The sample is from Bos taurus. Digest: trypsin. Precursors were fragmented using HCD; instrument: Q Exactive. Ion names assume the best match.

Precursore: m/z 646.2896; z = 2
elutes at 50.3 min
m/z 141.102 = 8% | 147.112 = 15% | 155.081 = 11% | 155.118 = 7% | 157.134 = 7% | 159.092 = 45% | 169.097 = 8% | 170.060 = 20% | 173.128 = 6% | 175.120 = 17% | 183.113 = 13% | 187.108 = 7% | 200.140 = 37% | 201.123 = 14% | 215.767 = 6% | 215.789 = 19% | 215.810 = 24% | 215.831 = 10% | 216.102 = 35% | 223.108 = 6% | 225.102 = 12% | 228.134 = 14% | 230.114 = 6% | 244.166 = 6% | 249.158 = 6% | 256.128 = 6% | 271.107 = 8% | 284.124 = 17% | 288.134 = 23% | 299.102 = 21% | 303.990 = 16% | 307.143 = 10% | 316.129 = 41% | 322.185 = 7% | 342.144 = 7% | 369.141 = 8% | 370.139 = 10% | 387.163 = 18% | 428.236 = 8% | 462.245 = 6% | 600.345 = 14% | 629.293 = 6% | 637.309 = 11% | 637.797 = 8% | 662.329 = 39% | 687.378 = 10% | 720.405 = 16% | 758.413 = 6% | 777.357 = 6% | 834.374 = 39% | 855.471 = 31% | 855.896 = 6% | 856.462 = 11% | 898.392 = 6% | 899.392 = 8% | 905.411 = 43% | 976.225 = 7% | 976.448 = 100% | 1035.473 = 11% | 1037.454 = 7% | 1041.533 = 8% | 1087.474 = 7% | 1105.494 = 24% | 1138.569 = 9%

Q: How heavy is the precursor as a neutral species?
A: 1290.565 Da, the result of (m/z minus 1.00728) times 2.

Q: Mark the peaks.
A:
mz,ion
976.448,y9
159.092,Imm-W
905.411,y8
316.129,b2
662.329,y5
834.374,y7
1105.494,y10
288.134,a2
387.163,b3
175.120,y1
1087.474,y10-H2O
462.245,y3
777.357,y6

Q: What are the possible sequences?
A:
* WEAAGDAETWR (high, 99%)

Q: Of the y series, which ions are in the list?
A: y1, y3, y5, y6, y7, y8, y9 and y10.

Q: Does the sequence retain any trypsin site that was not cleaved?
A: No missed cleavages.

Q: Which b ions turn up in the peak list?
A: b2 and b3.

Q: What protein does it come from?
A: MHC class I antigen (Man1, O77975), residues 168 to 178 (shared; other genes: 5).